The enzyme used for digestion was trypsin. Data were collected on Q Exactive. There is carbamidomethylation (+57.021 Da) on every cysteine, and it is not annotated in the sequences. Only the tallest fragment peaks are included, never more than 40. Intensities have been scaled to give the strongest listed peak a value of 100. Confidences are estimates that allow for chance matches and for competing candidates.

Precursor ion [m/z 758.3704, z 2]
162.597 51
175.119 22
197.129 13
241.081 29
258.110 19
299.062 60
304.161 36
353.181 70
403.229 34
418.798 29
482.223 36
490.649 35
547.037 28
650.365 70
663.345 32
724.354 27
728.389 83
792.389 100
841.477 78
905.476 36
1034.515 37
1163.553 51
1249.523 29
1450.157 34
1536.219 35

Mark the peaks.
175.119: y1 +R
304.161: y2 +E
403.229: y3 +V
663.345: y5 +M(+15.99)L
792.389: y6 +E
905.476: y7 +L
1034.515: y8 +E
1163.553: y9 +E
353.181: b3 +(-17.03)-QLQ
482.223: b4 +E
724.354: b6 +EL
728.389: y6-CH4SO
841.477: y7-CH4SO
197.129: a2
258.110: internal QE

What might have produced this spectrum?
(-17.03)-QLQEELEM(+15.99)LVER (high)

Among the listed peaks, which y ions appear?
y1, y2, y3, y5, y6, y7, y8 and y9.

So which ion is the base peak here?
m/z 792.389 corresponds to y6, i.e. the last 6 residues (EMLVER), charge 1+.

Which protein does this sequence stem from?
26S proteasome non-ATPase regulatory subunit 2 (LOC113058815, A0A6P6LDY4, Carassius auratus), residues 41 to 52 (not unique: other genes encoding it, 1).

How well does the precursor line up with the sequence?
Error in ppm: -1.6 (calculated m/z 758.3716).